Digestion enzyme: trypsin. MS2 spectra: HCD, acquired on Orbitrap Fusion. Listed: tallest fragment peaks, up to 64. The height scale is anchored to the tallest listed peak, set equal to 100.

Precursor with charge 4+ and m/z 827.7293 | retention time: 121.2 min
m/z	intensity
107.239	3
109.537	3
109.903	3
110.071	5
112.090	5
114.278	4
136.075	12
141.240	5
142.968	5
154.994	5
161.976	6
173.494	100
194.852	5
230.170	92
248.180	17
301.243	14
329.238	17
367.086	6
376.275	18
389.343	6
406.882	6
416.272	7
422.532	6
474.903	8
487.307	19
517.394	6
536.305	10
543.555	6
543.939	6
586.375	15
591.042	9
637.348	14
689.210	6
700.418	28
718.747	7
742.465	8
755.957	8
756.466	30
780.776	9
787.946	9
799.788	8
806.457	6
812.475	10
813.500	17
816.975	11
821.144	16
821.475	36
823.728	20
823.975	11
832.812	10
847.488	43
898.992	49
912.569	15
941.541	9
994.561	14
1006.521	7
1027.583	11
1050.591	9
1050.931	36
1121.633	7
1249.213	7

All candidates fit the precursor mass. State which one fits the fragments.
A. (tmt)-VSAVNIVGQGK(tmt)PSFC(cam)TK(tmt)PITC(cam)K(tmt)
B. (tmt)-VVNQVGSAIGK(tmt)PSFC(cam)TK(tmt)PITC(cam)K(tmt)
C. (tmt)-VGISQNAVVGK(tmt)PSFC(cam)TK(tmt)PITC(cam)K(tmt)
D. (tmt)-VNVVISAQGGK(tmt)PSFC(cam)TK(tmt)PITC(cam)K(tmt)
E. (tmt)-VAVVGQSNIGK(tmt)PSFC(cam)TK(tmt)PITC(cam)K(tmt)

A

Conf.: secure, 99%
Labelled peaks:
230.170  whole tag
301.243  a1
329.238  b1
376.275  y1
416.272  b2
487.307  b3
536.305  y2
586.375  b4
637.348  y3
700.418  b5
718.747  y12^3+
756.466  b11^2+
813.500  b6
821.144  b17^3+
821.475  b17^3+ isotope
847.488  y5
898.992  y11^2+
912.569  b7